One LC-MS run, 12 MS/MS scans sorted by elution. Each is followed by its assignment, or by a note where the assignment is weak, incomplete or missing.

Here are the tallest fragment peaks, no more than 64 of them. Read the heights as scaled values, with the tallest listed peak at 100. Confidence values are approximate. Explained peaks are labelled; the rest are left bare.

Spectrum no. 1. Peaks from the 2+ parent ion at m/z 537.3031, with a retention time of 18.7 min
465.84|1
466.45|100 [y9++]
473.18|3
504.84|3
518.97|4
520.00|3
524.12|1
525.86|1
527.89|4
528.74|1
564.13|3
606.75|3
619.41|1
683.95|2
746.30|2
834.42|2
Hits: {"AAPPPAPEPVK": 0.90}
Mass error: -0.0 ppm
Cleavages seen: 1 of 10
Protein match: Uncharacterized protein (CHLRE_02g081250v5, A0A2K3E0L8)
Observed mass: 1072.592 Da

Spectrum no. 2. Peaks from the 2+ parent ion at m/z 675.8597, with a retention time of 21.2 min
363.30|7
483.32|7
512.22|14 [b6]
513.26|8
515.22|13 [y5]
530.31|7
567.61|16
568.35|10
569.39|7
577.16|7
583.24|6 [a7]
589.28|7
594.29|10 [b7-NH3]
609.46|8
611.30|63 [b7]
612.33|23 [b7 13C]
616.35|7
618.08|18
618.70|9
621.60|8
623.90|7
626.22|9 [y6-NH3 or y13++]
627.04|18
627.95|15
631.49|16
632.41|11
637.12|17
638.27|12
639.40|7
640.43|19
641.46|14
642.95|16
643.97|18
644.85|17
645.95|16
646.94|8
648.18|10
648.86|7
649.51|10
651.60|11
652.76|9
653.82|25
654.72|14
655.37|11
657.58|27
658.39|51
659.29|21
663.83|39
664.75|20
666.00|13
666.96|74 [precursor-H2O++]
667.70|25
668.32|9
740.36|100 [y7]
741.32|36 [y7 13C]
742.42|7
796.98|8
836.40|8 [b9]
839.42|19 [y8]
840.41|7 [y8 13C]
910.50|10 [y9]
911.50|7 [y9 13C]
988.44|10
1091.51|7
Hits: {"VAAAQAVPQPEGGR": 0.90}
Mass error: -0.2 ppm
Cleavages seen: 4 of 13
Protein match: Sulfotransferase domain-containing protein (CHLRE_01g022600v5, A0A2K3E690)
Observed mass: 1349.705 Da

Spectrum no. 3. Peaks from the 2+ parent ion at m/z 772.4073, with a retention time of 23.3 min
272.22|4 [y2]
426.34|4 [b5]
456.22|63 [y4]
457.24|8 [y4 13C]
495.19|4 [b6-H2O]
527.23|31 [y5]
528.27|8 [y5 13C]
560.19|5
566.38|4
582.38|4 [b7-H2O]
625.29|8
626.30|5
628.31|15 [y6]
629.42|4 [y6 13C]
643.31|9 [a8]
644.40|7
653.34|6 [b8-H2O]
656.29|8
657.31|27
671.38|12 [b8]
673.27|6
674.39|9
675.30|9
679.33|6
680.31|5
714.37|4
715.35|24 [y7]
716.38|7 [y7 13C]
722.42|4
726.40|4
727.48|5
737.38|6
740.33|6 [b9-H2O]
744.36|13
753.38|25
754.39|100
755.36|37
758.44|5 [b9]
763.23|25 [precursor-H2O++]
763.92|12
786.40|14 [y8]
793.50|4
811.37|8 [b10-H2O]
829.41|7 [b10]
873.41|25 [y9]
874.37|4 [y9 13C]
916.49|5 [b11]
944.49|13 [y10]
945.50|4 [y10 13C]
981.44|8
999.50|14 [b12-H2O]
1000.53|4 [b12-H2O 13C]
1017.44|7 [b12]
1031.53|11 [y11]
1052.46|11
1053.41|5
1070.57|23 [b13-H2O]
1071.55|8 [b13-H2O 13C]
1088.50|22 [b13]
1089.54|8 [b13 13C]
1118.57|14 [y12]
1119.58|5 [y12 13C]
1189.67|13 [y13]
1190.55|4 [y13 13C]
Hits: {"LAAVASSASASTAPSPR": 0.99}
Mass error: -0.1 ppm
Cleavages seen: 11 of 16
Protein match: Uncharacterized protein (CHLRE_12g522000v5, A0A2K3D457)
Observed mass: 1542.800 Da

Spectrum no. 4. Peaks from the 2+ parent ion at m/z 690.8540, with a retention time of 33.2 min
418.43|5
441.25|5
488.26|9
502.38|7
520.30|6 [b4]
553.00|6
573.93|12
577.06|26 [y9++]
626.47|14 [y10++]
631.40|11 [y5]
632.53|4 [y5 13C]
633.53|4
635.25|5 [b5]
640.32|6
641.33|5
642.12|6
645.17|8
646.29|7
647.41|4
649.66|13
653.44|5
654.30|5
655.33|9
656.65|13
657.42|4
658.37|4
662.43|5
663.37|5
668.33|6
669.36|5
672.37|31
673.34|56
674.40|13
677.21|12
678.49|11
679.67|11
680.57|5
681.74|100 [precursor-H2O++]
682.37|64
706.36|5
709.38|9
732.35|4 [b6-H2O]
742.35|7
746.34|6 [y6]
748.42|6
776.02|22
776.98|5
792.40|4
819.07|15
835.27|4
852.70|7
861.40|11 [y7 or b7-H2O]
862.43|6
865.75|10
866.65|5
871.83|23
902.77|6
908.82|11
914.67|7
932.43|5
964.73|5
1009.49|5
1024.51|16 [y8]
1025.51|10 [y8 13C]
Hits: {"EVKYDDEITLR": 0.99}
Mass error: +0.1 ppm
Cleavages seen: 6 of 10
Protein match: Uncharacterized protein (CHLRE_05g240850v5, A8J841)
Observed mass: 1379.693 Da

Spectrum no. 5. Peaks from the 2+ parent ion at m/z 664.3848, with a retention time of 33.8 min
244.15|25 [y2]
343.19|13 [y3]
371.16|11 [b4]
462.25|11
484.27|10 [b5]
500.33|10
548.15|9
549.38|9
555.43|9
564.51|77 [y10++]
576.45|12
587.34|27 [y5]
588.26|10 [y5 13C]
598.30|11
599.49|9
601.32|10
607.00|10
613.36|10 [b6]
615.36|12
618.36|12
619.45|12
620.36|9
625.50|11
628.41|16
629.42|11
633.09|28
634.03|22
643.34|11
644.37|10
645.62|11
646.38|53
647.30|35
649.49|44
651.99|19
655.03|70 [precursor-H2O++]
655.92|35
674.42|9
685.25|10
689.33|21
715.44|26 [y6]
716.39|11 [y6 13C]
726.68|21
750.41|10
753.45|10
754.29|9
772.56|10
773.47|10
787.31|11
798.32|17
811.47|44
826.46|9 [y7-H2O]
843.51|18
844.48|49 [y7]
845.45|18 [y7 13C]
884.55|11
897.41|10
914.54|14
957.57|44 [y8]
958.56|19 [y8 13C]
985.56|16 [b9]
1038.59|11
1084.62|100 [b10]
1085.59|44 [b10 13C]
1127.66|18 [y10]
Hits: {"AEGLIEKPFVPK": 0.99}
Mass error: +0.2 ppm
Cleavages seen: 7 of 11
Protein match: ABC transporter domain-containing protein (CHLRE_08g372250v5, A0A2K3DH98)
Observed mass: 1326.755 Da

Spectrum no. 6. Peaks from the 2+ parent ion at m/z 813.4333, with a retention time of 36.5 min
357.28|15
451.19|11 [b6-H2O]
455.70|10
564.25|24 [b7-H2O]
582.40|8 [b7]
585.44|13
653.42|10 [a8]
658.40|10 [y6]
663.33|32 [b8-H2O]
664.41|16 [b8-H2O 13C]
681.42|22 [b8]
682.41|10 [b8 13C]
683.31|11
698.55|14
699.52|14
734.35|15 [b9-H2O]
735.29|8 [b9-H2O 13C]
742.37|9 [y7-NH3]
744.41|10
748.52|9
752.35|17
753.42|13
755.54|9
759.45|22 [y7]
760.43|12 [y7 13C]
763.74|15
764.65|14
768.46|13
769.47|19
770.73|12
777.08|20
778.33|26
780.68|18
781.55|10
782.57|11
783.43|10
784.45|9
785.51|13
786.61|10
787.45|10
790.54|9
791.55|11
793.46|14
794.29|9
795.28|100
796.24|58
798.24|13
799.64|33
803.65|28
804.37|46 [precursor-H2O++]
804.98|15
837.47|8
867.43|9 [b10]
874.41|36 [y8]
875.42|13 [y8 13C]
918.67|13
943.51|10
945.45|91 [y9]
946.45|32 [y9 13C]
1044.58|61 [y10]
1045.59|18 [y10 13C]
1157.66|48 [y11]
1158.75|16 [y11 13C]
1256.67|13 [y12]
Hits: {"GPGGTVLVADTNNAAIR": 0.99}
Mass error: -0.8 ppm
Cleavages seen: 7 of 16
Protein match: Thioredoxin domain-containing protein (CHLRE_13g586050v5, A0A2K3D0R0)
Observed mass: 1624.852 Da

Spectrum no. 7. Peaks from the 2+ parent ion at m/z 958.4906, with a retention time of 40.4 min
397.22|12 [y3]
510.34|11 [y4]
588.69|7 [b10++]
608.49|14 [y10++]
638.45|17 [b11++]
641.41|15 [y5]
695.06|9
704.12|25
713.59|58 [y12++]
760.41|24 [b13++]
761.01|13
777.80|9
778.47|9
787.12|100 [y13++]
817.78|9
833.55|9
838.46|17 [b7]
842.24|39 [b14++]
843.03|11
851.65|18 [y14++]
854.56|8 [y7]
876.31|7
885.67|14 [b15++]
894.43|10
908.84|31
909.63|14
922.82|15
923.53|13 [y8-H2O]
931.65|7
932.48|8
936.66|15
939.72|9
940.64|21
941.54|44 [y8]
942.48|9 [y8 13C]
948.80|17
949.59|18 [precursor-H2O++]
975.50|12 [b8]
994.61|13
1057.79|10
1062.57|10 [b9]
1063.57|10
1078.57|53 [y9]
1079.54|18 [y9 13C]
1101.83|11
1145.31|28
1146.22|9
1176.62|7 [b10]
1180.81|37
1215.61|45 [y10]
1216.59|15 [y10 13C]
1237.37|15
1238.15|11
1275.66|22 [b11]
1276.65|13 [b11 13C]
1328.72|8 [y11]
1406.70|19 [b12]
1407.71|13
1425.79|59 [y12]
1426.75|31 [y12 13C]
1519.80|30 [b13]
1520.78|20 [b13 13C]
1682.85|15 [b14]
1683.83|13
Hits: {"TLEFPIHHSNVMLYSK": 0.99}
Mass error: +0.2 ppm
Cleavages seen: 14 of 15
Protein match: KOW domain-containing protein (CHLRE_16g652550v5, A8J9D9)
Observed mass: 1914.967 Da

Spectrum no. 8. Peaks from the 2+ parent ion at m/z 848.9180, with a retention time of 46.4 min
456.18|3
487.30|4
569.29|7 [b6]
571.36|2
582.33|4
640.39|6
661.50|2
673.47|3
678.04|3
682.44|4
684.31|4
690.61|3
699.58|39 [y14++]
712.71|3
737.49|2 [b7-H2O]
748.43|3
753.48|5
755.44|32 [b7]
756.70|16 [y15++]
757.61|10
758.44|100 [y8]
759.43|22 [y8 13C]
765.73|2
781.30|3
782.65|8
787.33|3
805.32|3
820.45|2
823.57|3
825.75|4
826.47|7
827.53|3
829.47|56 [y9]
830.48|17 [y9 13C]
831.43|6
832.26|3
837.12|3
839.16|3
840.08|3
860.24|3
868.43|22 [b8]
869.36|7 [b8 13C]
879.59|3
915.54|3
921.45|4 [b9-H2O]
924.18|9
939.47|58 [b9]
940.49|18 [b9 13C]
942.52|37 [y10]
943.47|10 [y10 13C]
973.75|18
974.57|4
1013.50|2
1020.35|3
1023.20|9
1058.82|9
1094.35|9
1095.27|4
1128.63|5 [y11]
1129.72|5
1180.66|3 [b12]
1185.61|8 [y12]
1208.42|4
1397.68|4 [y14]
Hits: {"IADPDGWLAPGSAAAER": 0.99}
Mass error: -0.1 ppm
Cleavages seen: 8 of 16
Protein match: FHA domain-containing protein (CHLRE_03g152450v5, A0A2K3DVT6)
Observed mass: 1695.821 Da

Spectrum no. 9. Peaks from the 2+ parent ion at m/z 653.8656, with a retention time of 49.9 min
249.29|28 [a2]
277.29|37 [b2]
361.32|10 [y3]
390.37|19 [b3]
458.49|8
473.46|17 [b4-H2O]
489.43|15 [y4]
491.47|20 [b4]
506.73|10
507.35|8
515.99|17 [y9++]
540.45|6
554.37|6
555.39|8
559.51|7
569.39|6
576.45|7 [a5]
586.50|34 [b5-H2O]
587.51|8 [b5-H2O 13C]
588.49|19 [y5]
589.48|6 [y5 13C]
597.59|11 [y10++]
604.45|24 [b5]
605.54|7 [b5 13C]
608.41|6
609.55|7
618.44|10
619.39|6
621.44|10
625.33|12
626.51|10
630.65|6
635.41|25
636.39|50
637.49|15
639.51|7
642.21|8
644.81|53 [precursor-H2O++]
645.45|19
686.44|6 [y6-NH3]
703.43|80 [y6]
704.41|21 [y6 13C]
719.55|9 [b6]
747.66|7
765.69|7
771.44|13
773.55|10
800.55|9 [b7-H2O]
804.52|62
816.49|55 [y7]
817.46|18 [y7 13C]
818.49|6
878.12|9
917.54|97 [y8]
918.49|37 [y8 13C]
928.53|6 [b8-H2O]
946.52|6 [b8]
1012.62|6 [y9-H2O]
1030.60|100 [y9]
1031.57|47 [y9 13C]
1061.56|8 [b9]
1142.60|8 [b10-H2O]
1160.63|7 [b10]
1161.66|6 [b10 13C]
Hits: {"LYLTIDVQDVK": 0.99}
Mass error: -1.0 ppm
Cleavages seen: 10 of 10
Protein match: Uncharacterized protein (CHLRE_07g341550v5, A8ITQ1)
Observed mass: 1305.717 Da

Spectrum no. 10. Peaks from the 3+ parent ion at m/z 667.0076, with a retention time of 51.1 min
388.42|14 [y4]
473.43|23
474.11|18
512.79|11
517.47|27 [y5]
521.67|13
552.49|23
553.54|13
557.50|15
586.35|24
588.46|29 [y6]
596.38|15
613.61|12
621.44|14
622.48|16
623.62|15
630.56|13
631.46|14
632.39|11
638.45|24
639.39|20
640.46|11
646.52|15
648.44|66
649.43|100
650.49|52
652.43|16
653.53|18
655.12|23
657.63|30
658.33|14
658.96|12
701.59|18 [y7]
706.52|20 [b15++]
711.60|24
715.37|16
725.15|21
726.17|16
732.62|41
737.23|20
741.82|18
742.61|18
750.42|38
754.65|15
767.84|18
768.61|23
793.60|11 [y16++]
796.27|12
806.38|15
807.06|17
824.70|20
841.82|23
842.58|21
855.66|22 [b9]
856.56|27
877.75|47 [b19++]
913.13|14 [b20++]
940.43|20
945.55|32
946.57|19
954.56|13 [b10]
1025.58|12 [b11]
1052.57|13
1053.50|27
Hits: {"AAAAEAQLEVASGELAEAAAR": 0.90}
Mass error: -0.4 ppm
Cleavages seen: 10 of 20
Protein match: Uncharacterized protein (CHLRE_07g336750v5, A0A2K3DKA0)
Observed mass: 1998.001 Da

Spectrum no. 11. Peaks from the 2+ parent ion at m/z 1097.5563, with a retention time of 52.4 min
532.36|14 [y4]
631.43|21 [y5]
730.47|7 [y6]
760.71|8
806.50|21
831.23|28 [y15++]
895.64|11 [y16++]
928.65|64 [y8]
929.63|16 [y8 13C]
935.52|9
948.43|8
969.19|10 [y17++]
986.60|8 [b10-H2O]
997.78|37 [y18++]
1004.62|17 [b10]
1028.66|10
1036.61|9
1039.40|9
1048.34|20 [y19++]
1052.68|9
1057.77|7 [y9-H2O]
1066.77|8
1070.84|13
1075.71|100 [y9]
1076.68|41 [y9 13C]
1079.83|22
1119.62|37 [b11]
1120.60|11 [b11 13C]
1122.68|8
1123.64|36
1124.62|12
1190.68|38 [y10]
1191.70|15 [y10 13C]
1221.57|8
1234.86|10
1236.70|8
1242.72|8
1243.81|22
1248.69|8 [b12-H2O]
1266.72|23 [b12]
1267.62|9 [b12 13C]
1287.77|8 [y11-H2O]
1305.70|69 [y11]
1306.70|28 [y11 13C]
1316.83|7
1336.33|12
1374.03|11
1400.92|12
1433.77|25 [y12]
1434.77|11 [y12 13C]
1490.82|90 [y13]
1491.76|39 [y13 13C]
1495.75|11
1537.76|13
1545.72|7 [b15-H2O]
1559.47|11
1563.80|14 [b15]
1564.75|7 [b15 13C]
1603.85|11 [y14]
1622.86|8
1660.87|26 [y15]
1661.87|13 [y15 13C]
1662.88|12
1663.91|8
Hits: {"VTGFEGLGKDDFPTVVLEDR": 0.99}
Mass error: +1.2 ppm
Cleavages seen: 15 of 19
Protein match: Uncharacterized protein (CHLRE_17g717750v5, A8JIF2)
Observed mass: 2193.098 Da

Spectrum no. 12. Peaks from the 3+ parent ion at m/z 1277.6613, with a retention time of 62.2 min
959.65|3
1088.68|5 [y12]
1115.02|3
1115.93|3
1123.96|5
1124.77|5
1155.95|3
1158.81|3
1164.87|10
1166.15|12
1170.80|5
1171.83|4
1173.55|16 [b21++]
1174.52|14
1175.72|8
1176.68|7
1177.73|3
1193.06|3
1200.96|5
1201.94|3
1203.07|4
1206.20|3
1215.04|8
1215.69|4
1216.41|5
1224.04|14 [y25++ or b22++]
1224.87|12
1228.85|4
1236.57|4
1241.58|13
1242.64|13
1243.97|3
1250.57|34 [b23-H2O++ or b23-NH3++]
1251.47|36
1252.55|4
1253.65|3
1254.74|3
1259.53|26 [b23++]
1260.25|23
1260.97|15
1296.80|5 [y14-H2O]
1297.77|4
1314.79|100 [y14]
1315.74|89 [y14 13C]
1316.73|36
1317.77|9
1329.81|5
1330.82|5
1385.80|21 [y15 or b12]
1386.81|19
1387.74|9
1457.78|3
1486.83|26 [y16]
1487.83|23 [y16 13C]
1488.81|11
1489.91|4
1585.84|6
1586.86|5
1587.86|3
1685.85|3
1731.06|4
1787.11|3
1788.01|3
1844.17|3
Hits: {"DIDFINDKLTPLAEVMTTDLVTAPEGTTADAAGALLK": 0.60}
Observed mass: 3829.962 Da

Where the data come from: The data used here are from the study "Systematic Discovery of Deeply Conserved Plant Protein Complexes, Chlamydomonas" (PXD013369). The biological source of the sample is Chlamydomonas reinhardtii. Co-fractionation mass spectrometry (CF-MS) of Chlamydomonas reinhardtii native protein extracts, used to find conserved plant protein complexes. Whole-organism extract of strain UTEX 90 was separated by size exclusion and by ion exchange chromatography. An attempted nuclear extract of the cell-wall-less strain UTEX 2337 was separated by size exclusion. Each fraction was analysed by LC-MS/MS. Sample conditions: run type: fraction series; material: whole cells; fraction: 50. The protease here was trypsin. Peptide fragmentation: CID. Fragment m/z values are accurate only to about 0.5.